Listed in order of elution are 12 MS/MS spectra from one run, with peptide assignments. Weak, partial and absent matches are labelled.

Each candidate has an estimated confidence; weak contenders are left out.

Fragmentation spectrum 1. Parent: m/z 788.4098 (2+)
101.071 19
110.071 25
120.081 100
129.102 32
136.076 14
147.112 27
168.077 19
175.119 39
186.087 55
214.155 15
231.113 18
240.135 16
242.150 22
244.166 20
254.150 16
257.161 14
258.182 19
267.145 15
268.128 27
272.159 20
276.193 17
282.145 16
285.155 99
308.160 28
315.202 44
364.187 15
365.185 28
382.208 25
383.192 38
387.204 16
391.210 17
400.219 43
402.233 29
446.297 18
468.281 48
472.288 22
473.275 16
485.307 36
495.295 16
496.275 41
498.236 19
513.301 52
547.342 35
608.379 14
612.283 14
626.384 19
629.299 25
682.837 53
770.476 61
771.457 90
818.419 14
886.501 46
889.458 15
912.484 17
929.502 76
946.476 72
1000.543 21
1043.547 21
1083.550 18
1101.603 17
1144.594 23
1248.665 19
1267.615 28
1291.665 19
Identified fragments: 147.112 -> y1 +K, 315.202 -> y3 +PA, 402.233 -> y4 +S, 473.275 -> y5 +A, 929.502 -> y9, 1043.547 -> y10 +N, 1144.594 -> y11 +T, 1291.665 -> y12 +F, 186.087 -> b2 +QG, 285.155 -> b3 +V, 129.102 -> y1-H2O, 912.484 -> y9-NH3, 168.077 -> b2-H2O, 267.145 -> b3-H2O, 268.128 -> b3-NH3, 629.299 -> b6-H2O, 101.071 -> a1, 257.161 -> a3, 120.081 -> imm F
Peptide call: QGVFTNPTSK[+43.0058]ASPAK
Probability correct: 90%
Alternative assignments: nothing close

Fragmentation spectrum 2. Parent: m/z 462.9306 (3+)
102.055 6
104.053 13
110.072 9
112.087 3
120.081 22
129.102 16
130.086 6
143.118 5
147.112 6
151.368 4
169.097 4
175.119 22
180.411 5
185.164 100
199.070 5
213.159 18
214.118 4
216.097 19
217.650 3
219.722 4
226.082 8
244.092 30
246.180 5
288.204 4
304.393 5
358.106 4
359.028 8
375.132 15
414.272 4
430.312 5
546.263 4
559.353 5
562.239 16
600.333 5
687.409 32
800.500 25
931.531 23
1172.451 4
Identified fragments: 175.119 -> y1 +R, 288.204 -> y2 +L, 430.312 -> y3 +K[+14.0157], 559.353 -> y4 +E, 687.409 -> y5 +Q, 800.500 -> y6 +I, 931.531 -> y7 +M, 213.159 -> b2 +LV, 185.164 -> a2, 214.118 -> int VN, 216.097 -> int NE-CO, 226.082 -> int NE-H2O, 244.092 -> int NE, 375.132 -> int NEM, 102.055 -> imm E, 104.053 -> imm M, 112.087 -> imm R-NH3
Peptide call: LVNEMIQEK[+14.0157]LR
Probability correct: 85%
Alternative assignments: another sequence or form 15%

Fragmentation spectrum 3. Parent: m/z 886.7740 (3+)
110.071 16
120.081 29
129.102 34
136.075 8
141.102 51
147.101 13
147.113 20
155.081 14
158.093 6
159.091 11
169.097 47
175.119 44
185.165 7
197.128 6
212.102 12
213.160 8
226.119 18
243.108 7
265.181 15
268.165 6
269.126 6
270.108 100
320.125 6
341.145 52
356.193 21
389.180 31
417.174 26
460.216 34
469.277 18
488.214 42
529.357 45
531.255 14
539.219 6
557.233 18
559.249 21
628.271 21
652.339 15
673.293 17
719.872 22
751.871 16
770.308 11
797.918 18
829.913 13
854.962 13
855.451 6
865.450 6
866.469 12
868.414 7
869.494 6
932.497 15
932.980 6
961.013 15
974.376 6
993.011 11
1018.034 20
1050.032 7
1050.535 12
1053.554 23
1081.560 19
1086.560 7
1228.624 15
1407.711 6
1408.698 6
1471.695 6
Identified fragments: 175.119 -> y1 +R, 751.871 -> y14²⁺, 829.913 -> y16²⁺ +GV, 993.011 -> y20²⁺, 1050.032 -> y21²⁺ +N, 169.097 -> b2 +AP, 226.119 -> b3 +G, 341.145 -> b4 +D, 488.214 -> b5 +F, 559.249 -> b6 +A, 673.293 -> b7 +N, 158.093 -> y1-NH3, 719.872 -> y14-CH4SO²⁺, 797.918 -> y16-CH4SO²⁺, 961.013 -> y20-CH4SO²⁺, 1018.034 -> y21-CH4SO²⁺, 770.308 -> b9-NH3, 141.102 -> a2, 460.216 -> a5, 531.255 -> a6, 243.108 -> int ANG, 268.165 -> int PLG, 269.126 -> int PNG, 270.108 -> int PGD, 320.125 -> int GDF, 417.174 -> int PGDF, 120.081 -> imm F, 1050.535 -> y21²⁺ isotope
Peptide call: APGDFANGGVLGVPNGSTM[+15.9949]PLGEARTR at M+1
Probability correct: 75%
Alternative assignments: APGDFANGGVLGVP[+15.9949]NGSTMPLGEARTR at M+1 5%; APGDFANGGVLGVPNGSTMP[+15.9949]LGEARTR at M+1 5%; another sequence or form 15%
The peaks do not settle the modification site.

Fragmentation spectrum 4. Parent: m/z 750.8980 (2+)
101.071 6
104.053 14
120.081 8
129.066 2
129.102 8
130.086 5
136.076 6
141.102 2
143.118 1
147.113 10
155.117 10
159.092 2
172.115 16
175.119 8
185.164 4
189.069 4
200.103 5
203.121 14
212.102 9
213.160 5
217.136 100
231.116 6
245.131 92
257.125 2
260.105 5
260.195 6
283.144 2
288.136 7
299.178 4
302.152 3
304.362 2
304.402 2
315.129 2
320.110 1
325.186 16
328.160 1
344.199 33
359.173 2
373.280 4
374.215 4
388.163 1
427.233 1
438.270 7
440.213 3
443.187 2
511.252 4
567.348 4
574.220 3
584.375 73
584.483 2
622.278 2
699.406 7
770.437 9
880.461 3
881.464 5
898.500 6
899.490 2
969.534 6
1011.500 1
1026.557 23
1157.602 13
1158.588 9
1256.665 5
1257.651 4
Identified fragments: 147.113 -> y1 +K, 260.195 -> y2 +L, 373.280 -> y3 +L, 584.375 -> y5 +PN, 699.406 -> y6 +D, 770.437 -> y7 +A, 898.500 -> y8 +Q, 969.534 -> y9 +A, 1026.557 -> y10 +G, 1157.602 -> y11 +M, 1256.665 -> y12 +V, 245.131 -> b2 +MI, 344.199 -> b3 +V, 129.102 -> y1-H2O, 130.086 -> y1-NH3, 567.348 -> y5-NH3, 881.464 -> y8-NH3, 217.136 -> a2, 129.066 -> int GA, 185.164 -> int IV-CO, 189.069 -> int MG, 200.103 -> int AQ, 203.121 -> int VM-CO, 212.102 -> int PN, 213.160 -> int IV, 231.116 -> int VM, 257.125 -> int GAQ, 260.105 -> int MGA, 288.136 -> int VMG, 315.129 -> int QAD, 325.186 -> int PNL, 328.160 -> int GAQA, 359.173 -> int VMGA, 388.163 -> int MGAQ, 438.270 -> int PNLL, 440.213 -> int DPNL, 101.071 -> imm Q, 104.053 -> imm M
Peptide call: MIVMGAQADPNLLK
Probability correct: 75%
Alternative assignments: another sequence or form 25%

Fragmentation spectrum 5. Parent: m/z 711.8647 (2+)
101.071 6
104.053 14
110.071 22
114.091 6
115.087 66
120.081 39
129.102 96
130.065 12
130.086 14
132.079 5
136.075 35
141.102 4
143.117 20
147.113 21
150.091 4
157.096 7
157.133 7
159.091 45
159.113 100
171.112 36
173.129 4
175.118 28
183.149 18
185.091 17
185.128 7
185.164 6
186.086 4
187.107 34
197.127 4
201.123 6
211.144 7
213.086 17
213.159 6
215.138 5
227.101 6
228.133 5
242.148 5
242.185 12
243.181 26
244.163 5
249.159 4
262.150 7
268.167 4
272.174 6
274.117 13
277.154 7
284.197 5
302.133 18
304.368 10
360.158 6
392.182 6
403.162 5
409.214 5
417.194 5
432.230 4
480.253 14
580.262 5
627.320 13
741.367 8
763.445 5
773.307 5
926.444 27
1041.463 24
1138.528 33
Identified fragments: 175.118 -> y1 +R, 262.150 -> y2 +S, 409.214 -> y3 +F, 480.253 -> y4 +A, 627.320 -> y5 +F, 741.367 -> y6 +N, 926.444 -> y8 +GQ, 1041.463 -> y9 +D, 1138.528 -> y10 +P, 171.112 -> b2 +IG, 284.197 -> b3 +L, 143.117 -> a2, 268.167 -> int GLP, 101.071 -> imm Q, 120.081 -> imm F
Peptide call: IGLPDGQNFAFSR at M+1
Probability correct: 99%
Alternative assignments: nothing close

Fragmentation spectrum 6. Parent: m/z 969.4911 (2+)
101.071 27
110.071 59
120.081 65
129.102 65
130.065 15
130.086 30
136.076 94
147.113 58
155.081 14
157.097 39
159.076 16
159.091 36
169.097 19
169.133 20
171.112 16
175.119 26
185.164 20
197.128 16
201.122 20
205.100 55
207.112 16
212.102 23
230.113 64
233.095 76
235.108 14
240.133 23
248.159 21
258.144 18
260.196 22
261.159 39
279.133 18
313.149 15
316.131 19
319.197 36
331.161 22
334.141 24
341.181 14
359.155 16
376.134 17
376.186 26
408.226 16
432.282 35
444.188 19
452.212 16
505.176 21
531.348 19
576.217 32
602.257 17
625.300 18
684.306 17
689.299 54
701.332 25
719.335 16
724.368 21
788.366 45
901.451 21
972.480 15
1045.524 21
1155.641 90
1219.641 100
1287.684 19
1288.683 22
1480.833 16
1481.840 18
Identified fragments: no ion series assigned
Peptide call: unassigned

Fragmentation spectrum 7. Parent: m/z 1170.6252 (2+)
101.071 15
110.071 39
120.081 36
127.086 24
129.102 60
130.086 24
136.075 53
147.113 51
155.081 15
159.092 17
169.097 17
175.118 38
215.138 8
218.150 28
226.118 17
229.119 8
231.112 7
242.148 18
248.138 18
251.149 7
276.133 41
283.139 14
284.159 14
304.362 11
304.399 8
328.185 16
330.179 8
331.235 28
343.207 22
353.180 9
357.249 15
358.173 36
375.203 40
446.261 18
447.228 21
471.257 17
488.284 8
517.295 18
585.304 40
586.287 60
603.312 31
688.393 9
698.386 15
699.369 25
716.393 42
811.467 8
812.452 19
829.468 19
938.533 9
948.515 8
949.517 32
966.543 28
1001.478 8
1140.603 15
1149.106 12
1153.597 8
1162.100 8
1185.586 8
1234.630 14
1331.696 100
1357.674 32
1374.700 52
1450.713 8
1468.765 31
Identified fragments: 147.113 -> y1 +K, 218.150 -> y2 +A, 331.235 -> y3 +L, 446.261 -> y4 +D, 517.295 -> y5 +A, 688.393 -> y6 +K[+43.0058], 1374.700 -> y13, 276.133 -> b2 +QF, 375.203 -> b3 +V, 488.284 -> b4 +L, 603.312 -> b5 +D, 716.393 -> b6 +I, 829.468 -> b7 +I, 966.543 -> b8 +H, 129.102 -> y1-H2O, 130.086 -> y1-NH3, 1357.674 -> y13-NH3, 358.173 -> b3-NH3, 471.257 -> b4-NH3, 585.304 -> b5-H2O, 586.287 -> b5-NH3, 698.386 -> b6-H2O, 699.369 -> b6-NH3, 811.467 -> b7-H2O, 812.452 -> b7-NH3, 948.515 -> b8-H2O, 949.517 -> b8-NH3, 101.071 -> a1, 248.138 -> a2, 1162.100 -> p-NH3²⁺, 229.119 -> int LD, 251.149 -> int IH, 328.185 -> int VLD, 330.179 -> int SK[+43.0058]A, 110.071 -> imm H, 120.081 -> imm F
Peptide call: QFVLDIIHPSMANVSK[+43.0058]ADLAK
Probability correct: 85%
Alternative assignments: another sequence or form 15%

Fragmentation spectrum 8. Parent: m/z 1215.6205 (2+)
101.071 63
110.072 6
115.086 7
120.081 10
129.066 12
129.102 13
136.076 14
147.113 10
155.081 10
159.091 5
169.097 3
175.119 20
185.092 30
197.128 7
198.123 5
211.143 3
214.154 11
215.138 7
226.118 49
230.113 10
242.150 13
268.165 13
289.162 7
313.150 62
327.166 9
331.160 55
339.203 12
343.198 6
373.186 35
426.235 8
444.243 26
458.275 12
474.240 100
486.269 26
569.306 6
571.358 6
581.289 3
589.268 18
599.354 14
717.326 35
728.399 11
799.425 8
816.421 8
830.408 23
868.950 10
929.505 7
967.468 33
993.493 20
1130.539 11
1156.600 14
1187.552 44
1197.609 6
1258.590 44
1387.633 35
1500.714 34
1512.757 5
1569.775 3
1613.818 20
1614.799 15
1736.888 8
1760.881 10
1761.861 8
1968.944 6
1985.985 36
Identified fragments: 175.119 -> y1 +R, 289.162 -> y2 +N, 474.240 -> y4 +GQ, 589.268 -> y5 +D, 717.326 -> y6 +Q, 830.408 -> y7 +I, 967.468 -> y8 +H, 1130.539 -> y9 +Y, 1187.552 -> y10 +G, 1258.590 -> y11 +A, 1387.633 -> y12 +E, 1500.714 -> y13 +L, 1760.881 -> y15 +FL, 1985.985 -> y17 +PQ, 993.493 -> y17²⁺, 331.160 -> b3 +TTQ, 444.243 -> b4 +L, 816.421 -> b7 +PQF, 929.505 -> b8 +L, 1968.944 -> y17-NH3, 185.092 -> b2-H2O, 313.150 -> b3-H2O, 426.235 -> b4-H2O, 129.066 -> int AG, 198.123 -> int PQ-CO, 211.143 -> int LP, 214.154 -> int QL-CO, 226.118 -> int PQ, 230.113 -> int TQ, 242.150 -> int QL, 339.203 -> int QLP, 343.198 -> int TQL, 373.186 -> int PQF, 486.269 -> int LPQF, 599.354 -> int PQFLL, 728.399 -> int PQFLLE, 101.071 -> imm Q, 110.072 -> imm H, 120.081 -> imm F, 136.076 -> imm Y
Peptide call: TTQLPQFLLEAGYHIQDGQNR at M+1
Probability correct: 99%
Alternative assignments: nothing close

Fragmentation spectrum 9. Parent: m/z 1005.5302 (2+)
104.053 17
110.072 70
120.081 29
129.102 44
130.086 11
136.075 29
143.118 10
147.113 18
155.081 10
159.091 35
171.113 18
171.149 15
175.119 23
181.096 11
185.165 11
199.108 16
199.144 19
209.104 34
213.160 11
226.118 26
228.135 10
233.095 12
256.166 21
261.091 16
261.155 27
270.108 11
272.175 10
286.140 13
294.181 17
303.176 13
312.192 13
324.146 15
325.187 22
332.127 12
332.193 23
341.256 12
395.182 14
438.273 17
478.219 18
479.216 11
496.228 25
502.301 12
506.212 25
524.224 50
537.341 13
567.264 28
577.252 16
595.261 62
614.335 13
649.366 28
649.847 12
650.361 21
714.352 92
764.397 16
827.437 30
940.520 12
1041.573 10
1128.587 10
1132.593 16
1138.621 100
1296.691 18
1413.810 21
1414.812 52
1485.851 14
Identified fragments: 147.113 -> y1 +K, 261.155 -> y2 +N, 332.193 -> y3 +A, 502.301 -> y5 +GL, 649.366 -> y6 +F, 764.397 -> y7 +D, 1414.812 -> y13, 1485.851 -> y14 +A, 940.520 -> y17²⁺ +AWH, 524.224 -> b4, 595.261 -> b5 +A, 1132.593 -> b10, 129.102 -> y1-H2O, 130.086 -> y1-NH3, 650.361 -> y12-H2O²⁺, 506.212 -> b4-H2O, 577.252 -> b5-H2O, 614.335 -> b11-H2O²⁺, 496.228 -> a4, 395.182 -> int AWH, 110.072 -> imm H, 120.081 -> imm F, 159.091 -> imm W
Peptide call: EAWHAPQ[+0.9840]VIVIDFGLANK at M+1
Probability correct: 90%
Alternative assignments: nothing close

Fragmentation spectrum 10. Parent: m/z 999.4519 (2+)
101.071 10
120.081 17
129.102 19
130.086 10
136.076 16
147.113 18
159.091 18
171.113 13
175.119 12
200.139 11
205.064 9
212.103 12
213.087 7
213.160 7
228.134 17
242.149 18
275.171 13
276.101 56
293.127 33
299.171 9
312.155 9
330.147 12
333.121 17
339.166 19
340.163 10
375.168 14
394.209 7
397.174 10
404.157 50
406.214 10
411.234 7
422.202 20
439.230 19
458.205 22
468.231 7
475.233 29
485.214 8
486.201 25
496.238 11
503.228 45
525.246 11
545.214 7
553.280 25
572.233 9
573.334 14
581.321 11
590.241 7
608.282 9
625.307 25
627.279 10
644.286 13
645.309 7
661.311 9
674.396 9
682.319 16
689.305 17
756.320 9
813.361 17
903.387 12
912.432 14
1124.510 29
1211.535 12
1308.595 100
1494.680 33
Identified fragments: 147.113 -> y1 +K, 275.171 -> y3 +GA, 406.214 -> y4 +M, 553.280 -> y5 +F, 682.319 -> y6 +E, 813.361 -> y7 +M, 912.432 -> y8 +V, 1124.510 -> y10 +PD, 1211.535 -> y11 +S, 1308.595 -> y12 +P, 1494.680 -> y13 +W, 276.101 -> b3 +AGM[+15.9949], 404.157 -> b4 +Q, 503.228 -> b5 +V, 689.305 -> b6 +W, 129.102 -> y1-H2O, 130.086 -> y1-NH3, 200.139 -> y2-H2O, 212.103 -> b3-CH4SO, 340.163 -> b4-CH4SO, 439.230 -> b5-CH4SO, 485.214 -> b5-H2O, 486.201 -> b5-NH3, 625.307 -> b6-CH4SO, 101.071 -> a2, 475.233 -> a5, 661.311 -> a6, 205.064 -> int GM[+15.9949], 213.087 -> int PD, 228.134 -> int QV, 312.155 -> int PDV, 333.121 -> int GM[+15.9949]Q, 375.168 -> int M[+15.9949]QV, 397.174 -> int PSPD, 496.238 -> int PSPDV, 627.279 -> int PSPDVM, 120.081 -> imm F, 159.091 -> imm W
Peptide call: AGM[+15.9949]QVWPSPDVMEFMGAK at M+1
Probability correct: 99%
Alternative assignments: nothing close

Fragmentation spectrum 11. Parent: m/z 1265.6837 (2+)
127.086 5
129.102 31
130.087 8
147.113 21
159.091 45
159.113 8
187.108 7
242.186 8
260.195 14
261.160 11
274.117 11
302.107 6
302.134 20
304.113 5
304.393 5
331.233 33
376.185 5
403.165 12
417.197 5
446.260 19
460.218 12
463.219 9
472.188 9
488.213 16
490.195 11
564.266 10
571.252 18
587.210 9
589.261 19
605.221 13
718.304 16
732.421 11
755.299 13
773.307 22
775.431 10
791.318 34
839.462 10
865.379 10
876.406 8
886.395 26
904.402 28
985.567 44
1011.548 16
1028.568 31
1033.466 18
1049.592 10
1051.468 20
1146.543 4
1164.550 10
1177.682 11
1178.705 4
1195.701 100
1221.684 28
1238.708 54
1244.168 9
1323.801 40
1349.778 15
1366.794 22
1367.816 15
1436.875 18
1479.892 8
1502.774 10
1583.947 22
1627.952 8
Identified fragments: 147.113 -> y1 +K, 260.195 -> y2 +L, 331.233 -> y3 +A, 446.260 -> y4 +D, 775.431 -> y7 +SAK[+43.0058], 1028.568 -> y10 +PGV, 1238.708 -> y12 +PL, 1366.794 -> y13 +K, 1479.892 -> y14 +I, 187.108 -> b2 +SV, 302.134 -> b3 +D, 488.213 -> b4 +W, 589.261 -> b5 +T, 791.318 -> b7 +SD, 904.402 -> b8 +I, 1051.468 -> b9 +F, 1164.550 -> b10 +I, 1502.774 -> b13 +KPL, 129.102 -> y1-H2O, 130.087 -> y1-NH3, 242.186 -> y2-H2O, 1011.548 -> y10-NH3, 1221.684 -> y12-NH3, 1349.778 -> y13-NH3, 571.252 -> b5-H2O, 773.307 -> b7-H2O, 886.395 -> b8-H2O, 1033.466 -> b9-H2O, 1146.543 -> b10-H2O, 159.113 -> a2, 460.218 -> a4, 876.406 -> a8, 261.160 -> int IF, 304.113 -> int TSD, 376.185 -> int DIF, 417.197 -> int TSDI, 463.219 -> int SDIF, 490.195 -> int DWTS, 159.091 -> imm W
Peptide call: SVDWTSDIFIKPLPGVSAK[+43.0058]DALK
Probability correct: 55%
Alternative assignments: SVDWTSDIFIK[+43.0058]PLPGVSAKDALK 25%; another sequence or form 20%
The peaks do not settle the modification site.

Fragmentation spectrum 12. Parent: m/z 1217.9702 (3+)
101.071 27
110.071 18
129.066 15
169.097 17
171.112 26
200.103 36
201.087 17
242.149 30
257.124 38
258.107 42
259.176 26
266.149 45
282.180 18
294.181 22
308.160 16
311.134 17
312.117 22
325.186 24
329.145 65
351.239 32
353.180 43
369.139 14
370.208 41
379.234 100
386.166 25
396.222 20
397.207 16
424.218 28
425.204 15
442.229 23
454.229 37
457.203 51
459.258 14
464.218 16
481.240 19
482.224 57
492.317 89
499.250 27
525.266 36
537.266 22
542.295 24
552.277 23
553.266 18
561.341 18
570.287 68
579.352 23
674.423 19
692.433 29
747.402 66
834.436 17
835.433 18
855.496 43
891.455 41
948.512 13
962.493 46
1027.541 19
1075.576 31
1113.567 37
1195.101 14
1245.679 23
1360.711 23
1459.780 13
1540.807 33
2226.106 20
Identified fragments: 294.181 -> y2 +FK, 537.266 -> y4 +NE, 747.402 -> y6 +PL, 2226.106 -> y22, 1113.567 -> y22²⁺, 1195.101 -> y23²⁺ +Y, 1540.807 -> y30²⁺, 171.112 -> b2 +LG, 242.149 -> b3 +A, 370.208 -> b4 +Q, 499.250 -> b5 +E, 570.287 -> b6 +A, 835.433 -> b9 +PPA, 948.512 -> b10 +I, 353.180 -> b4-NH3, 481.240 -> b5-H2O, 482.224 -> b5-NH3, 552.277 -> b6-H2O, 553.266 -> b6-NH3, 542.295 -> a6, 257.124 -> int GAQ, 266.149 -> int APP, 282.180 -> int PAI, 311.134 -> int AQE-H2O, 325.186 -> int PLN, 329.145 -> int AQE, 379.234 -> int PPAI, 386.166 -> int GAQE, 454.229 -> int PLNE, 492.317 -> int PPAII, 579.352 -> int PPAIIS, 101.071 -> imm Q, 110.071 -> imm H
Peptide call: LGAQEAPPAIISLYPGTGFEAHVDAVIAGGPLNEFK at M+2
Probability correct: 90%
Alternative assignments: nothing close

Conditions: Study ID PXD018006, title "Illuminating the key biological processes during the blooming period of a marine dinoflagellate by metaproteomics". Species: Prorocentrum donghaiense. Sample conditions: material: cells (field phytoplankton); setting: coastal sea, dinoflagellate bloom area; extract: tryptic peptides, high-pH reversed-phase fraction. For digestion, trypsin was used. Instrument and fragmentation method: Q Exactive HF, HCD.